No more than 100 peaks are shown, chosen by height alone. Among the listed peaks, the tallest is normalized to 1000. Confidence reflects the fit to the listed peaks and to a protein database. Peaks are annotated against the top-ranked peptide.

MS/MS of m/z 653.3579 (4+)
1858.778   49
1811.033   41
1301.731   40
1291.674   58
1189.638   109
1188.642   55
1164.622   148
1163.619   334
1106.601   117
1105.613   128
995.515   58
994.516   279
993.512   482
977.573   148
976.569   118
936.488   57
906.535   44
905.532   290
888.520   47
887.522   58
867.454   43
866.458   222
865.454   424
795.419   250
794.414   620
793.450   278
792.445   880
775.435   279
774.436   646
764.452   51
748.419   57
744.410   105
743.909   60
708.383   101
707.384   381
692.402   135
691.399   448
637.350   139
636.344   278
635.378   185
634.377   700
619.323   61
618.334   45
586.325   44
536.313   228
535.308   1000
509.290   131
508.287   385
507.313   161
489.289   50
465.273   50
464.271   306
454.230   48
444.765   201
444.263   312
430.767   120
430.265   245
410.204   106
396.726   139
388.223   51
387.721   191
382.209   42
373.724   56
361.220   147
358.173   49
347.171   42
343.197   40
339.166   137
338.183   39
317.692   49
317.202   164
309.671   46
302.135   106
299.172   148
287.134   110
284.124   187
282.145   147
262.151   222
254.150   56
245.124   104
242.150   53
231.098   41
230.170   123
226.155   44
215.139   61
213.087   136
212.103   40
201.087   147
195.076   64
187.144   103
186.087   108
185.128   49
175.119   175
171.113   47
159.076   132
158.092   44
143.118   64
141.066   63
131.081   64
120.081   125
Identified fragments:
* 175.119 = y1
* 262.151 = y2
* 361.220 = y3
* 508.287 = y4
* 636.344 = y5
* 707.384 = y6
* 794.414 = y7
* 865.454 = y8
* 936.488 = y9
* 993.512 = y10
* 1106.601 = y11
* 1163.619 = y12
* 1291.674 = y13
* 317.202 = b1
* 464.271 = b2
* 535.308 = b3
* 634.377 = b4
* 691.399 = b5
* 792.445 = b6
* 905.532 = b7
* 976.569 = b8
* 1105.613 = b9
* 158.092 = y1-NH3
* 245.124 = y2-NH3
* 618.334 = y5-H2O
* 619.323 = y5-NH3
* 309.671 = y5-H2O^2
* 744.410 = y15-H2O^2
* 774.436 = b6-H2O
* 887.522 = b7-H2O
* 1188.642 = b10-H2O
* 1301.731 = b11-H2O
* 507.313 = a3
* 764.452 = a6
* 131.081 = internal GT-CO
* 141.066 = internal GT-H2O
* 143.118 = internal AV-CO
* 159.076 = internal GT
* 171.113 = internal AV
* 185.128 = internal LA
* 186.087 = internal QG
* 187.144 = internal TL-CO
* 201.087 = internal AE
* 213.087 = internal ET-H2O
* 215.139 = internal TL
* 231.098 = internal ET
* 242.150 = internal IQ
* 284.124 = internal AET-H2O
* 287.134 = internal SAQ
* 299.172 = internal IQG
* 302.135 = internal AET
* 343.197 = internal TIQ
* 347.171 = internal AQF
* 358.173 = internal ASAQ
* 120.081 = immonium F
* 230.170 = cleaved tag
* 465.273 = b2 13C
* 509.290 = y4 13C
* 536.313 = b3 13C
* 635.378 = b4 13C
* 637.350 = y5 13C
* 692.402 = b5 13C
* 708.383 = y6 13C
* 775.435 = b6-H2O 13C
* 793.450 = b6 13C
* 795.419 = y7 13C
* 866.458 = y8 13C
* 867.454 = y8 13C2
* 888.520 = b7-H2O 13C
* 906.535 = b7 13C
* 994.516 = y10 13C
* 995.515 = y10 13C2
* 1164.622 = y12 13C
Hits:
* [TMT6plex]-SFAVGTLAETIQGLGAASAQFVSR (0.99)
Mods: a TMT 6/10/11-plex tag on the N-terminus | Calculated monoisotopic mass: 2609.4016 Da | Explained intensity: 84% | Backbone bonds with an ion: 22 of 23 | Protein match: Importin-4 (IPO4, Q8TEX9) | Protein positions: 876-899

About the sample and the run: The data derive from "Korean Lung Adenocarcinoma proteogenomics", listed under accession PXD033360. Taxon: Homo sapiens. Sample details: material: lung tissue; clinical group: never-smoker lung adenocarcinoma without EGFR or ALK alteration; extract: tryptic peptides, high-pH reversed-phase fraction, global proteome; fraction: 4. Cleavage enzyme: trypsin. Recorded with HCD fragmentation (instrument: Q Exactive).